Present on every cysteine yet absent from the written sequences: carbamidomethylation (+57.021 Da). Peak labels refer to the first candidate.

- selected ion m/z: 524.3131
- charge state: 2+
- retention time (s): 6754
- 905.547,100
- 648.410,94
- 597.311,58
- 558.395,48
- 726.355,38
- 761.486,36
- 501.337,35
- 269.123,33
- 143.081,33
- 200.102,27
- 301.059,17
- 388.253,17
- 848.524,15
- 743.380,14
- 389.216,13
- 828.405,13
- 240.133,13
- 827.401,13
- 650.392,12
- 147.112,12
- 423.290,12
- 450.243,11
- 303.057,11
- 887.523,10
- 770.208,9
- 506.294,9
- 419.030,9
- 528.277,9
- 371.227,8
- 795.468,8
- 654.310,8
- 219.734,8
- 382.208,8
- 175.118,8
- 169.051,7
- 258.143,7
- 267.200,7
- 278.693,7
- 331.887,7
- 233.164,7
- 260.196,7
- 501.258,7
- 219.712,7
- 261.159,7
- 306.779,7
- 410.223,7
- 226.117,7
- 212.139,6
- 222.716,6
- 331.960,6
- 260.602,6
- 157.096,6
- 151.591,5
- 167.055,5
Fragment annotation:
ion	m/z
y1	147.11
y2	260.20
y3	388.25
y4	501.34
y5	648.41
y6	761.49
y7	848.52
y8	905.55
b1	143.08
b2	200.10
y3-17	371.23
y8-18	887.52
b3-18	269.12
b4-18	382.21
internal IF-28	233.16
internal GSI-18	240.13
internal GSI	258.14
internal IF	261.16
internal FLQ	389.22
Top hit: [+43.0058]-VGSIFLQLK
Reliability: 99%
Formula: C49H82N12O13
Theoretical neutral mass: 1046.6124 Da
Precursor mass error: -0.7 ppm
Cleavages seen: 8 of 8
Taxon: Homo sapiens
Precursor neutral mass: 1046.612 Da

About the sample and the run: Biological source: Homo sapiens. Experimental condition: strain: NB4; material: cells; medium: RPMI-1640; method: label-free nanoLC-MS/MS, Q Exactive, Top10 HCD. Proteins were subjected to digestion with trypsin. Which fragmentation method? HCD.